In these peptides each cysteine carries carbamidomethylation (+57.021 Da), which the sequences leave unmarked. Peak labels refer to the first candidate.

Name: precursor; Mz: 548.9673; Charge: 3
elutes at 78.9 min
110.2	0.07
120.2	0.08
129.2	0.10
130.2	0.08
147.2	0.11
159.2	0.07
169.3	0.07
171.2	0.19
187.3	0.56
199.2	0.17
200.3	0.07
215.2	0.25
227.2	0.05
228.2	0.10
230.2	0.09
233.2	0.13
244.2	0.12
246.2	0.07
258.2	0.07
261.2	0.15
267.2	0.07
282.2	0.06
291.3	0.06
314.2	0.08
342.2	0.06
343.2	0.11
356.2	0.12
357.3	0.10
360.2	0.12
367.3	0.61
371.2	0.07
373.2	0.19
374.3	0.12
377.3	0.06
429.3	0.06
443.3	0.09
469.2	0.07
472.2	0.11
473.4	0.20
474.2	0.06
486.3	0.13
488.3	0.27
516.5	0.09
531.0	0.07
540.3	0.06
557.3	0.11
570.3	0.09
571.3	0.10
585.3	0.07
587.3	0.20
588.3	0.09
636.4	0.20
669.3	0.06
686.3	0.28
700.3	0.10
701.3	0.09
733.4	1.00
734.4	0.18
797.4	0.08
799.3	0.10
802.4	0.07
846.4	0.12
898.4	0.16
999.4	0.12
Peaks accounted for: 129.2 -> y_1-H2O+ | 147.2 -> y_1+ | 187.3 -> a_2+ | 215.2 -> b_2+ or b_4++ | 228.2 -> y_2-H2O+ | 246.2 -> y_2+ | 314.2 -> b_3+ | 356.2 -> y_3-H2O+ | 367.3 -> y_6++ | 374.3 -> y_3+ | 429.3 -> b_4+ | 473.4 -> y_4+ | 474.2 -> y_4+ isotope | 540.3 -> b_5-NH3+ | 557.3 -> b_5+ | 587.3 -> b_10++ | 636.4 -> y_5+ | 669.3 -> b_6-NH3+ | 686.3 -> b_6+ | 700.3 -> b_12++ | 733.4 -> y_6+ | 734.4 -> y_6+ isotope | 799.3 -> b_7+ | 846.4 -> y_7+
Call: DVVDQELLPYVQVK
ID confidence: confident
Elemental formula: C75H121N17O24
Bonds covered: 11 of 13
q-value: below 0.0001

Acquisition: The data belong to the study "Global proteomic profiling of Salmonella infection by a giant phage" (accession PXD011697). Sample origin: Salmonella phage SPN3US. Conditions of this sample: material: cells; medium: M9CA medium with glucose. Protease used: trypsin. Data were collected on Orbitrap Fusion Lumos. MS2 resolution: low (0.5 m/z tolerance).